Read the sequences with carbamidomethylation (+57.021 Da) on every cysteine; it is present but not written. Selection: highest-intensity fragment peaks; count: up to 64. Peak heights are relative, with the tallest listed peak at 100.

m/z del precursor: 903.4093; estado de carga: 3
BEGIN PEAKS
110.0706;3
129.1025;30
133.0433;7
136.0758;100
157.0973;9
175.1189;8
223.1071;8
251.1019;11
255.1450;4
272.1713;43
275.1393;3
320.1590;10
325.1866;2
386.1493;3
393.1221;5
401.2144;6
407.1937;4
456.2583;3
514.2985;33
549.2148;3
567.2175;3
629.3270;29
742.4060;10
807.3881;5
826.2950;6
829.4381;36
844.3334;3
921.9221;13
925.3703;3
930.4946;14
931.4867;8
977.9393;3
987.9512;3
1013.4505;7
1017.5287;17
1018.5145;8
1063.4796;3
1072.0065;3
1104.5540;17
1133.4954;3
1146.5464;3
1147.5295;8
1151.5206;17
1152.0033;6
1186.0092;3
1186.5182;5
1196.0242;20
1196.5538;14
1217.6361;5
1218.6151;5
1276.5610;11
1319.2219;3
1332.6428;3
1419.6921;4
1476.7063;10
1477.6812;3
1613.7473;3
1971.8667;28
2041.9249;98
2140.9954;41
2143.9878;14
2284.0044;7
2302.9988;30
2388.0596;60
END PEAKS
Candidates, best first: {"GVYSCVAENDHGSDLSSTSIDIEPR": "99%"}
Modifications: only the fixed ones; Monoisotopic mass: 2707.2032 Da; Precursor mass error: +1.1 ppm; Taxon: Drosophila melanogaster
Explained peaks: {"110.0706": "immonium H", "129.1025": "a2+", "133.0433": "immonium C(cam)", "136.0758": "immonium Y", "157.0973": "b2+", "175.1189": "y1+", "223.1071": "int(YS-CO)", "251.1019": "int(YS)", "255.1450": "y2-NH3+", "272.1713": "y2+", "320.1590": "b3+", "401.2144": "y3+", "407.1937": "b4+", "514.2985": "y4+", "549.2148": "b5-H2O+", "567.2175": "b5+", "629.3270": "y5+", "742.4060": "y6+", "807.3881": "y15++", "829.4381": "y7+", "921.9221": "y17++", "930.4946": "y8+", "977.9393": "y18-NH3++", "1013.4505": "y19-NH3++", "1017.5287": "y9+", "1104.5540": "y10+", "1151.5206": "y21++", "1186.0092": "y22-H2O++", "1186.5182": "y22-NH3++", "1217.6361": "y11+", "1276.5610": "y23++", "1332.6428": "y12+", "1419.6921": "y13+", "1476.7063": "y14+", "1613.7473": "y15+", "1971.8667": "y18+", "2284.0044": "y21-H2O+"}

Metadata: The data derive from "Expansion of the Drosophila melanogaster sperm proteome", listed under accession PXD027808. Organism(s): Drosophila melanogaster. Experimental condition: strain: w1118; material: sperm from seminal vesicles; time: 7 days old; medium: cornmeal medium. The protease used was trypsin. The measurements were made on Q Exactive.